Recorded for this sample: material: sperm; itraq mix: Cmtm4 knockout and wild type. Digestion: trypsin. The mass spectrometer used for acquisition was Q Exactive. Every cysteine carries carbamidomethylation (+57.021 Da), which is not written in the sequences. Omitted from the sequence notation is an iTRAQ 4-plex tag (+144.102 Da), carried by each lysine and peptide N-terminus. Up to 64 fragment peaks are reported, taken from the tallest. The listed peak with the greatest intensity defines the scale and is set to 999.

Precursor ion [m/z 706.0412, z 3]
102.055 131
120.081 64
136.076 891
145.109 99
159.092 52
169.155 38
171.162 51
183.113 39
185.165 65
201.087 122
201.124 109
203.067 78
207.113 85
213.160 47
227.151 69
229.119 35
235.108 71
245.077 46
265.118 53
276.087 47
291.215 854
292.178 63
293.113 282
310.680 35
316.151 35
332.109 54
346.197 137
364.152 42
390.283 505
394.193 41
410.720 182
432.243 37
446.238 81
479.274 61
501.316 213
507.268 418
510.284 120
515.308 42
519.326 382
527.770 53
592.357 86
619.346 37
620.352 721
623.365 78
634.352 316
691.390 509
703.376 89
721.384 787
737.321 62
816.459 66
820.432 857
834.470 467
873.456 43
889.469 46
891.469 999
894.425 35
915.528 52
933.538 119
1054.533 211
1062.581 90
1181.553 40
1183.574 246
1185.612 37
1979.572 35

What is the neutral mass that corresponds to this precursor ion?
2115.102 Da, from (m/z − 1.00728) × 3.

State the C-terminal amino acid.
Lysine, K.

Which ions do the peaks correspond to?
{"immonium E": 102.055, "immonium F": 120.081, "immonium Y": 136.076, "whole tag": 145.109, "int(LS-H2O)": 183.113, "int(VL-CO)": 185.165, "int(AE)": 201.087, "int(LS)": 201.124, "int(SD)": 203.067, "int(AY-CO)": 207.113, "int(VL)": 213.160, "int(EV)": 229.119, "int(AY)": 235.108, "int(DE)": 245.077, "int(YE-CO)": 265.118, "y1": 291.215, "b1": 292.178, "int(YE)": 293.113, "int(LSD)": 316.151, "int(SDE)": 332.109, "int(EAY)": 364.152, "y2": 390.283, "a3": 479.274, "y3-H2O": 501.316, "b3": 507.268, "y3": 519.326, "a4": 592.357, "b4": 620.352, "y4": 634.352, "b5": 691.390, "y5-H2O": 703.376, "y5": 721.384, "y6-H2O": 816.459, "b6": 820.432, "y6": 834.470, "b7-H2O": 873.456, "b7": 891.469, "y7-H2O": 915.528, "y7": 933.538, "b8": 1054.533, "y8": 1062.581, "b9": 1183.574}

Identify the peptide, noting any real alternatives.
FSQLAEAYEVLSDEVK (prob. 99%)

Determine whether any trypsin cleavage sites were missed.
There are none.

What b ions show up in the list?
b1, b3, b4, b5, b6, b7, b8 and b9.

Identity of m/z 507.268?
Ion b3 is the peak at m/z 507.268: the first 3 residues (FSQ), charge 1+.

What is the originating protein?
DnaJ homolog subfamily A member 3, mitochondrial (Dnaja3, Q99M87), residues 135 to 150.